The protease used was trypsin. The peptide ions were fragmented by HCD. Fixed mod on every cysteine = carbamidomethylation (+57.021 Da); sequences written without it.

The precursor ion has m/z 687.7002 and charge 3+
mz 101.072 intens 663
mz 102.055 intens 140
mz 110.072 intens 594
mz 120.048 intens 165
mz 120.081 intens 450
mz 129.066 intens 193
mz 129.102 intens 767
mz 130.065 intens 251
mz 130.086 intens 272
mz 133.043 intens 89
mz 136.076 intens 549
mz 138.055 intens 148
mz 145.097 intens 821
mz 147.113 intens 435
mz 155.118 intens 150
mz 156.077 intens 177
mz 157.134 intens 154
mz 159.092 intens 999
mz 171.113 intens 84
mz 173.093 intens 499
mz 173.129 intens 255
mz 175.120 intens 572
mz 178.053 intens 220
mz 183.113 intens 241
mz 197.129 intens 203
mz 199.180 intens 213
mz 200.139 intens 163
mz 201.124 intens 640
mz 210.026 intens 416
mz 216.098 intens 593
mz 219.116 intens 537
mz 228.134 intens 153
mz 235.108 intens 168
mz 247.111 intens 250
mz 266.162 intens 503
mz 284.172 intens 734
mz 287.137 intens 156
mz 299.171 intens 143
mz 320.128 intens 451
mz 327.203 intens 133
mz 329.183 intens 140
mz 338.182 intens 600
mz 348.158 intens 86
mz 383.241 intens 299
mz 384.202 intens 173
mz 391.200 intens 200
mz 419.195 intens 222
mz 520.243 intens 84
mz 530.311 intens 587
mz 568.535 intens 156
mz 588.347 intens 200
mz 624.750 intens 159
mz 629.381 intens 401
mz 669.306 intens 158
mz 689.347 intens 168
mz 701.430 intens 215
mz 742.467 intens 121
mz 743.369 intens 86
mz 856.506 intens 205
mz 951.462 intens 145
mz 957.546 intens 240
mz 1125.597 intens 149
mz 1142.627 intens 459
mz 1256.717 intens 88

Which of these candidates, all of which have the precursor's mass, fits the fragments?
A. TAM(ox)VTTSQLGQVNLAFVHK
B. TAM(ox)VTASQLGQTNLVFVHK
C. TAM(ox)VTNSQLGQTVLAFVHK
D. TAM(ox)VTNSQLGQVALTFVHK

Choice B (TAM(ox)VTASQLGQTNLVFVHK).

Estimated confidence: confident
Interpreted peaks: imm. Q (101.072) | imm. H (110.072) | imm. F (120.081) | y1-H2O (129.102) | y1-NH3 (130.086) | a2 (145.097) | y1 (147.113) | b2 (173.093) | y2-H2O (266.162) | y2 (284.172) | ASQ internal (287.137) | QLG internal (299.171) | b3 (320.128) | NLV internal (327.203) | SQL internal (329.183) | M(ox)VT internal (348.158) | y3 (383.241) | FVH internal (384.202) | a4 (391.200) | b4 (419.195) | b5 (520.243) | y4 (530.311) | y5 (629.381) | y6 (742.467) | y7 (856.506) | y8 (957.546) | y10-NH3 (1125.597) | y10 (1142.627)